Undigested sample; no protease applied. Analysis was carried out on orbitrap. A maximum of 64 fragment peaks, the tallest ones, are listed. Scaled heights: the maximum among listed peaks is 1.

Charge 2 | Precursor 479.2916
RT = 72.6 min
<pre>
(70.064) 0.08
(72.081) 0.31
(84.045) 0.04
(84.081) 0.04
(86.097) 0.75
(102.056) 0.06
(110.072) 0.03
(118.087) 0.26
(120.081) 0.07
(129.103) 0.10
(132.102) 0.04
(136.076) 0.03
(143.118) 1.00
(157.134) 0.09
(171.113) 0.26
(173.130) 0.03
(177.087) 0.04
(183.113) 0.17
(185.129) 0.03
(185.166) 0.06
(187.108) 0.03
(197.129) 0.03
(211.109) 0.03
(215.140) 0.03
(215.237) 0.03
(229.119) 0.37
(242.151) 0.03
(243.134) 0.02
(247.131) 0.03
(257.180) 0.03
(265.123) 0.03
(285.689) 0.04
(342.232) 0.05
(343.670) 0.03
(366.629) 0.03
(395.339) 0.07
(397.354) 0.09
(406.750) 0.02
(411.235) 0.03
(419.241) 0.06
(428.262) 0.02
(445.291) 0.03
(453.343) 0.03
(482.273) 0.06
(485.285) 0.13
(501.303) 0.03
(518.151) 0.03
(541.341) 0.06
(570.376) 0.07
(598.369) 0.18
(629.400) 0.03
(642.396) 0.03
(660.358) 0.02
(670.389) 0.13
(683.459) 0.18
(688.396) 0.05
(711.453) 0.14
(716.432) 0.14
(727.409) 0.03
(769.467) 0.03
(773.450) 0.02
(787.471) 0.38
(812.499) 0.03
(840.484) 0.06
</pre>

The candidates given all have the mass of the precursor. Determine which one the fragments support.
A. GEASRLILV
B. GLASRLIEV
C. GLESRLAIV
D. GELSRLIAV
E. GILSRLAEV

Chosen: B (GLASRLIEV). Matched ions (b and y): 3 for A, 10 for B, 5 for C, 3 for D and 6 for E.

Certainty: almost certain
Explained peaks:
143.12 → a2
86.10 → imm L/I
787.47 → y7
229.12 → y2-H2O
72.08 → imm V
171.11 → b2
118.09 → y1
598.37 → b6
683.46 → a7
716.43 → y6
711.45 → b7
485.29 → b5
157.13 → int. LA-CO
570.38 → a6
102.06 → imm E
84.05 → imm E-H2O
215.14 → int. IE-CO
242.15 → b3
629.40 → y5
185.13 → int. LA
769.47 → y7-H2O
247.13 → y2
243.13 → int. IE
428.26 → int. LASR